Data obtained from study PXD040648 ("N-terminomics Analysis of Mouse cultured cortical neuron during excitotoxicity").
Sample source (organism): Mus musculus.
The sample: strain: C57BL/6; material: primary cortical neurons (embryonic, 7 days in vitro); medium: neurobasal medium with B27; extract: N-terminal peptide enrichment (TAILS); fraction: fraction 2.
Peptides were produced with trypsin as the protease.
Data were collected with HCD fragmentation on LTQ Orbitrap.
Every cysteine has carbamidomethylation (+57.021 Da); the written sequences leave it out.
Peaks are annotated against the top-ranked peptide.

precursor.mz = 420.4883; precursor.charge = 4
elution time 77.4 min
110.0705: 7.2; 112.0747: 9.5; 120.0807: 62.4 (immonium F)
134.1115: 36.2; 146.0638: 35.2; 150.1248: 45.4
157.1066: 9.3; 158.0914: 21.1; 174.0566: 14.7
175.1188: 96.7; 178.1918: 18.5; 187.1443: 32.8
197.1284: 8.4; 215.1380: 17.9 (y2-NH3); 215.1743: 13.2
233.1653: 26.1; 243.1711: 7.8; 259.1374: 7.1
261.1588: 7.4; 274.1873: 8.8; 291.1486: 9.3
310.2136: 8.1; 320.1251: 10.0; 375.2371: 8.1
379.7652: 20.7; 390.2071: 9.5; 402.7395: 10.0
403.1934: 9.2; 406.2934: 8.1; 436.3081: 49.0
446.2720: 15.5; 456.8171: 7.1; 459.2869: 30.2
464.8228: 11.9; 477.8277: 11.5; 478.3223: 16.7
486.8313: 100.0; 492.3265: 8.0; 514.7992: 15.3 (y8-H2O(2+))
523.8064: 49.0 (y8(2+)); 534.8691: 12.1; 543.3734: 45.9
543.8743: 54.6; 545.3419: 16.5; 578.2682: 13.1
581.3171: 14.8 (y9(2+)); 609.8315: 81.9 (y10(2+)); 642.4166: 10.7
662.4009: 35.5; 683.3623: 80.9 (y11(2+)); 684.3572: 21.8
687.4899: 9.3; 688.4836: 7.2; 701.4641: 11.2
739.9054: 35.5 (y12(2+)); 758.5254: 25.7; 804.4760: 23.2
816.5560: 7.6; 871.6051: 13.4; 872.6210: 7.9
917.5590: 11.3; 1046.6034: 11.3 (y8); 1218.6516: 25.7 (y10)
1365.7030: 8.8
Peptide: VTIFGDR[Dimethyl]RPVYDGK[Dimethyl]
Confidence: 0.20
Other candidates: VTIFGDRR[Dimethyl]PVYDGK[Dimethyl], probability 0.20